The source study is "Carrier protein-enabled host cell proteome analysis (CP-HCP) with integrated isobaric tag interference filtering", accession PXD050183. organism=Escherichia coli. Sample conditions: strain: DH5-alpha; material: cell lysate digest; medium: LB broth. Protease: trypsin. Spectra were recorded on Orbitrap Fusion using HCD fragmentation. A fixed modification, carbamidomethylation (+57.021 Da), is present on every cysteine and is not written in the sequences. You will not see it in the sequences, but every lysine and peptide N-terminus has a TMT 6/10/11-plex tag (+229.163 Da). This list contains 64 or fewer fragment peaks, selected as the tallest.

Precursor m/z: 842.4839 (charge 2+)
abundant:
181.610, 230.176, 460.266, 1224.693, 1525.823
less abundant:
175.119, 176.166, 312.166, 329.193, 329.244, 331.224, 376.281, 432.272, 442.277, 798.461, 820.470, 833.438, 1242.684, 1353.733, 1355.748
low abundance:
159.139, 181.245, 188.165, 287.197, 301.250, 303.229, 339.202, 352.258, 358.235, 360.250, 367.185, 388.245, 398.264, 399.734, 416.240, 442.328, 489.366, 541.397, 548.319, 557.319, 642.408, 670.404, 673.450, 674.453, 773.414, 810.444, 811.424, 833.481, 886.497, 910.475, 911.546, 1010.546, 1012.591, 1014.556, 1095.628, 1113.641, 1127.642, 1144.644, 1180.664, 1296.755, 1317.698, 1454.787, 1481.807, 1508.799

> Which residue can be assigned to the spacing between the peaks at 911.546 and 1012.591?
With a residue mass of 101.048, threonine (T) matches the gap of 101.045.

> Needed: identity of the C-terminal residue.
Arginine, i.e. R.

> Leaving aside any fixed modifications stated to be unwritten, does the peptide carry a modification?
None to report.

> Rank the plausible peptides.
TEPLQITTELPGR
Assignment confidence: confident
Next best: nothing close

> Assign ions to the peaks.
y11 1224.693; b2 460.266; y4 442.277; b5 798.461; y3 329.193; y1 175.119; b1 331.224; b9 1242.684; a2 432.272; y3-NH3 312.166; b10 1355.748; y12 1353.733; b6 911.546; b4 670.404; y9 1014.556; y7 773.414; y8 886.497; internal-PLQ 339.202; precursor-H2O^2 833.481; y10 1127.642; b3 557.319; b8 1113.641; b7 1012.591; b8-H2O 1095.628